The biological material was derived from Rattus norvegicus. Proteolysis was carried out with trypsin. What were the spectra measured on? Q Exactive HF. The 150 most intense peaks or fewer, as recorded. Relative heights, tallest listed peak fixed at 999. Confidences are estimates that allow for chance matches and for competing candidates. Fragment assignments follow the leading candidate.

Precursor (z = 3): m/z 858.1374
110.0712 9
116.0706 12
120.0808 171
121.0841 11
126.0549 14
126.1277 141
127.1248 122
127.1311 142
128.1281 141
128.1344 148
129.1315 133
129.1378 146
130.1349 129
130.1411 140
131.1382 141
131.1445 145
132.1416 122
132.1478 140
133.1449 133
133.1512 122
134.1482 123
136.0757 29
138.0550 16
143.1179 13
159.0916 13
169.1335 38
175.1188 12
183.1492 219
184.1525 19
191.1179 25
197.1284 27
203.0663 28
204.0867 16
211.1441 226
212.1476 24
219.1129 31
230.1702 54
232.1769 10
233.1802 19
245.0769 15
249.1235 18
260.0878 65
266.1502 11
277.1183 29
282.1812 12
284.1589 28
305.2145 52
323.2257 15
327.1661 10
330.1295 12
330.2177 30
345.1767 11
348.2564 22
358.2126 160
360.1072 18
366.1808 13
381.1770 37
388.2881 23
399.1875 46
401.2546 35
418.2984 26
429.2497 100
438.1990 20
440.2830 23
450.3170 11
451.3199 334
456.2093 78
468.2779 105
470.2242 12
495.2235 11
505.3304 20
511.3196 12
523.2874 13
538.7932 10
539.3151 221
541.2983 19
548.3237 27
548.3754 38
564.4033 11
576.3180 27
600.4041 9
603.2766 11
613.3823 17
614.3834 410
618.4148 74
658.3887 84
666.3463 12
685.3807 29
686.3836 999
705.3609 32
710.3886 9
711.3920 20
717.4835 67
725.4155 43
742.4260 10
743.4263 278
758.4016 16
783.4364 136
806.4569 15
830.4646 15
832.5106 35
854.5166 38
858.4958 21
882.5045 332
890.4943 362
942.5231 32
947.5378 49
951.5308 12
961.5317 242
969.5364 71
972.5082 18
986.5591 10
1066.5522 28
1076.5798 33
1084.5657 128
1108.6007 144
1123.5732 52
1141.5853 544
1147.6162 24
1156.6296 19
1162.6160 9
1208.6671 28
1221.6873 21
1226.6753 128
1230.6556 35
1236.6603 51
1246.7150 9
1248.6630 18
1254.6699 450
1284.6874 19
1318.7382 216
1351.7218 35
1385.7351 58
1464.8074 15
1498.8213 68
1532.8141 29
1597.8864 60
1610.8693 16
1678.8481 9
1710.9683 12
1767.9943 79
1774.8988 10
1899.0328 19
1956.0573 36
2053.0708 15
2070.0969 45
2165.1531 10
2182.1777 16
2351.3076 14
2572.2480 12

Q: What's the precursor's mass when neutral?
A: First m/z − 1.00728, then × 3: 2571.390 Da.

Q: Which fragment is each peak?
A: 120.08 imm F | 121.08 imm F 13C | 126.13 reporter ion | 127.12 reporter ion | 127.13 reporter ion | 128.13 reporter ion | 128.13 reporter ion | 129.13 reporter ion | 129.14 reporter ion | 130.13 reporter ion | 130.14 reporter ion | 131.14 reporter ion | 131.14 reporter ion | 132.14 reporter ion | 132.15 reporter ion | 133.14 reporter ion | 133.15 reporter ion | 134.15 reporter ion | 136.08 imm Y | 169.13 int. PV-CO | 183.15 int. LP-CO | 184.15 int. LP-CO 13C | 191.12 int. AF-CO | 197.13 int. PV | 203.07 int. SN(deam) | 211.14 int. LP | 212.15 int. LP 13C | 219.11 int. AF | 249.12 int. FE-CO | 260.09 int. SN(deam)G | 266.15 int. PVS-H2O | 277.12 int. FE | 284.16 int. PVS | 305.21 intact tag | 358.21 int. PLF | 366.18 int. FAF | 399.19 int. PVSN(deam) | 429.25 int. PLFA | 440.28 a1 | 451.32 y1 | 456.21 int. PVSN(deam)G | 468.28 b1 | 495.22 int. FAFE | 511.32 a2 | 539.32 b2 | 576.32 int. PLFAF | 614.38 y2 | 658.39 a3 | 686.38 b3 | 705.36 int. PLFAFE | 725.42 y3-H2O | 743.43 y3 | 783.44 b4 | 882.50 b5 | 890.49 y4 | 951.53 b6-H2O | 961.53 y5 | 969.54 b6 | 1066.55 b7-H2O | 1084.57 b7 | 1108.60 y6 | 1123.57 b8-H2O | 1141.59 b8 | 1221.69 y7 | 1226.68 a9 | 1236.66 b9-H2O | 1254.67 b9 | 1318.74 y8 | 1351.72 b10 | 1464.81 b11

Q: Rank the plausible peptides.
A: (tmtpro)-YAFPVSN(deam)GLPLFAFEYK(tmtpro) [99%]

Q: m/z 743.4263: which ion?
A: The signal at m/z 743.4263 is annotated y3: the last 3 residues (EYK), charge 1+.

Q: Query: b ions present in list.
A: b1, b2, b3, b4, b5, b6, b7, b8, b9, b10 and b11.

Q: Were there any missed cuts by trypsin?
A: No missed cleavages.